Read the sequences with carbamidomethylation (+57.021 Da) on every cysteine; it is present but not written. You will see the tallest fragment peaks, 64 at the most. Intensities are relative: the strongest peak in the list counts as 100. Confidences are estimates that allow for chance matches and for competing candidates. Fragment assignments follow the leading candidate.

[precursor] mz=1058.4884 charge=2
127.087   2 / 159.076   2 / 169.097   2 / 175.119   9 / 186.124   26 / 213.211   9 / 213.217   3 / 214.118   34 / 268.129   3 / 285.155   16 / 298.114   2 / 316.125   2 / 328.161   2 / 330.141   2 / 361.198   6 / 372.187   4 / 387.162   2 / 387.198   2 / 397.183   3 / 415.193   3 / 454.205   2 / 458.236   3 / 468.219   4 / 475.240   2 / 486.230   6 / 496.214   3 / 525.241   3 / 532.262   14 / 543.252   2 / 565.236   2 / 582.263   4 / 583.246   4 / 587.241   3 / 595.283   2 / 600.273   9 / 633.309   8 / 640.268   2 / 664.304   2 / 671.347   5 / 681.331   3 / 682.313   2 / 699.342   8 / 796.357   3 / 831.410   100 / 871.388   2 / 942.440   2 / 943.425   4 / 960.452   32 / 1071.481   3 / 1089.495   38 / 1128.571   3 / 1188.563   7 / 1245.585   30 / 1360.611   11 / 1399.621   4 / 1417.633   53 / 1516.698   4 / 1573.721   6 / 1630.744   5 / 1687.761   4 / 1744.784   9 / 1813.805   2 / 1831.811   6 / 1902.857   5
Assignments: 159.076 [internal AS], 175.119 [y(1)+], 186.124 [a(2)+], 214.118 [b(2)+], 268.129 [b(3)-NH3+], 285.155 [b(3)+], 361.198 [y(2)+], 372.187 [b(4)+], 458.236 [a(6)+], 468.219 [b(6)-H2O+], 475.240 [y(3)+], 486.230 [b(6)+], 525.241 [b(7)-H2O+], 532.262 [y(4)+], 543.252 [b(7)+], 582.263 [b(8)-H2O+], 583.246 [b(8)-NH3+], 600.273 [b(8)+], 633.309 [y(5)+], 671.347 [a(9)+], 681.331 [b(9)-H2O+], 682.313 [b(9)-NH3+], 699.342 [b(9)+], 831.410 [y(7)+], 871.388 [b(11)+], 942.440 [y(8)-H2O+], 943.425 [y(8)-NH3+], 960.452 [y(8)+], 1071.481 [y(9)-H2O+], 1089.495 [y(9)+], 1188.563 [y(10)+], 1245.585 [y(11)+], 1360.611 [y(12)+], 1399.621 [y(13)-H2O+], 1417.633 [y(13)+], 1516.698 [y(14)+], 1573.721 [y(15)+], 1630.744 [y(16)+], 1687.761 [y(17)+], 1744.784 [y(18)+], 1813.805 [y(19)-H2O+], 1831.811 [y(19)+], 1902.857 [y(20)+]
Matches: {"NVASGGGGVGDGVQ(deam)EPTTGNWR": "confident, 99%"}
Backbone bonds with an ion: 19 of 21
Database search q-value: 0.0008
Taxon: Homo sapiens
Precursor neutral mass: 2114.962 Da
Order not fixed by the main ion series: N1-V2, P16-T17

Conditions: Taxon: Homo sapiens. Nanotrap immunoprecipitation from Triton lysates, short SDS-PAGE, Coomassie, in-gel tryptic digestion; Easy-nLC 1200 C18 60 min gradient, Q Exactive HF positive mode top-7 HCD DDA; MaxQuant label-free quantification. Experimental condition: strain: U2OS; material: cell lysate pull-down (bound fraction); extract: nanotrap immunoprecipitation. Digest: trypsin. MS instrument: Q Exactive HF. These are deconvoluted peaks, so an ion of higher charge, the precursor included, can appear at its 1+ m/z.